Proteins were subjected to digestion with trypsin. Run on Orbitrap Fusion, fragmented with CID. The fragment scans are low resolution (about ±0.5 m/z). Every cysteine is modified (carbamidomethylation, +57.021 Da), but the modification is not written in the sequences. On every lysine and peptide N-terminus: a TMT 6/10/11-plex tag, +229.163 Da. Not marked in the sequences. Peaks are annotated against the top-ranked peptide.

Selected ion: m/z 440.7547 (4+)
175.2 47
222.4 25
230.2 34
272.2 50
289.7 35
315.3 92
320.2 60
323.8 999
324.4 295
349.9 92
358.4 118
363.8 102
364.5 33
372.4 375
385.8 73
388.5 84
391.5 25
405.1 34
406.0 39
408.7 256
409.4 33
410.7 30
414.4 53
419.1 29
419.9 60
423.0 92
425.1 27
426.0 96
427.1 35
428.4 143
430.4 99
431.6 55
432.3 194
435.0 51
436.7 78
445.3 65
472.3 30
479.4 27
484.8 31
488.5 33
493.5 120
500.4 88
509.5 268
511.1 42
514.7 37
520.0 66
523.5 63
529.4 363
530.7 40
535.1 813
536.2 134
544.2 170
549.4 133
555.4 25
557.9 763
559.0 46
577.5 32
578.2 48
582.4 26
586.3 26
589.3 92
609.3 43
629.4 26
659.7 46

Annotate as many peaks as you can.
323.8 (y4²⁺), 557.9 (b7²⁺), 372.4 (b4²⁺ or b7³⁺), 529.4 (b10³⁺), 509.5 (y7²⁺), 493.5 (b6²⁺), 358.4 (a1), 589.3 (y3), 388.5 (y5²⁺), 175.2 (y1)

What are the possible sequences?
RGYHEIEGGKR
Reliability: confident, 99%
Competing matches: none in contention

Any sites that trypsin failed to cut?
2 missed: after R1 and K10.

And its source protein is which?
V-type proton ATPase subunit a (PAPYR_10425, A0ABQ8U8U1), residues 658 to 668.

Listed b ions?
b6, b7 and b10.